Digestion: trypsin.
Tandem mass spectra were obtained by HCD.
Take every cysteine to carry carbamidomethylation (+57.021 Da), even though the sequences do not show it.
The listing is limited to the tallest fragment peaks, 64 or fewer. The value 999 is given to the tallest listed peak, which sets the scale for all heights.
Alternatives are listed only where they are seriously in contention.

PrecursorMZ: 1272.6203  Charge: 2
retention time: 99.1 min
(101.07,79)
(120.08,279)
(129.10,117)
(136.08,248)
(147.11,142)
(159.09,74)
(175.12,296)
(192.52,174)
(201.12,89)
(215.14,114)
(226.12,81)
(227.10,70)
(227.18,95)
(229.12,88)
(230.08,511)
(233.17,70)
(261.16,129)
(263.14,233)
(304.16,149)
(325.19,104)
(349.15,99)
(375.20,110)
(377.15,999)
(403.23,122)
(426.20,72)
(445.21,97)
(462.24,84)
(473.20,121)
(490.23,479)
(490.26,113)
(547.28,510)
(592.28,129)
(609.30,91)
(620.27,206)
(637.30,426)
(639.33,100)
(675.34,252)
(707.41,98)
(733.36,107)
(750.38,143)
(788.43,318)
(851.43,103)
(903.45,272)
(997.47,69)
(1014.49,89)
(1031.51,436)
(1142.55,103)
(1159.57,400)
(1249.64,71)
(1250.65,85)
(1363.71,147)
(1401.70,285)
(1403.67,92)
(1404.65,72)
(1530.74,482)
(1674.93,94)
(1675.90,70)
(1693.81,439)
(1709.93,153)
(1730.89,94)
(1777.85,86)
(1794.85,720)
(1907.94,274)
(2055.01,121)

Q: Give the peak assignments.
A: 175.12 = y1; 304.16 = y2; 403.23 = y3; 490.26 = y4; 547.28 = y5; 675.34 = y6; 788.43 = y7; 903.45 = y8; 1031.51 = y9; 1159.57 = y10; 1401.70 = y12; 1530.74 = y13; 1693.81 = y14; 1794.85 = y15; 1907.94 = y16; 230.08 = b2; 377.15 = b3; 490.23 = b4; 637.30 = b5; 750.38 = b6; 851.43 = b7; 1014.49 = b8; 1142.55 = y10-NH3; 473.20 = b4-NH3; 620.27 = b5-NH3; 733.36 = b6-NH3; 997.47 = b8-NH3; 349.15 = a3; 462.24 = a4; 609.30 = a5; 201.12 = internal DL-CO; 215.14 = internal IT; 229.12 = internal DL; 233.17 = internal FL-CO; 261.16 = internal FL; 375.20 = internal NFL; 101.07 = imm. Q; 120.08 = imm. F; 136.08 = imm. Y

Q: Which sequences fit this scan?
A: DNFLFITYEELQQDLQGSVER (confidence 0.99)

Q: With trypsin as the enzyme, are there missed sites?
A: No, none.